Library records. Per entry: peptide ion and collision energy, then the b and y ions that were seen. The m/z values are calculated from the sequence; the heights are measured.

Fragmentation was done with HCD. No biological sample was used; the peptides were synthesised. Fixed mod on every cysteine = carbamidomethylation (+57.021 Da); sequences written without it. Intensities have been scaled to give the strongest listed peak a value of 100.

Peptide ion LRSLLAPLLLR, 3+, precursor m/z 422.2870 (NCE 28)
175.12 <8%> = y1
288.20 <11%> = y2
306.22 <100%> = y5^2+
376.24 <5%> = b7^2+
401.29 <47%> = y3
470.31 <29%> = b4
514.37 <34%> = y4
583.39 <56%> = b5
611.42 <78%> = y5
654.43 <72%> = b6
682.46 <9%> = y6

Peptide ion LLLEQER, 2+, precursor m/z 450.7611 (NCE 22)
175.12 <7%> = y1
227.18 <43%> = b2
337.68 <13%> = y5^2+
340.26 <5%> = b3
394.22 <9%> = y6^2+
432.22 <11%> = y3
561.26 <24%> = y4
674.35 <100%> = y5
787.43 <10%> = y6

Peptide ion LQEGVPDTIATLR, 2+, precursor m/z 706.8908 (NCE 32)
175.12 <3%> = y1
242.15 <22%> = b2
288.20 <1%> = y2
371.19 <5%> = b3
389.25 <1%> = y3
428.21 <5%> = b4
443.75 <3%> = y8^2+
460.29 <3%> = y4
527.28 <3%> = b5
573.37 <1%> = y5
674.42 <13%> = y6
789.45 <2%> = y7
886.50 <100%> = y8
985.57 <3%> = y9
1042.59 <18%> = y10
1171.63 <29%> = y11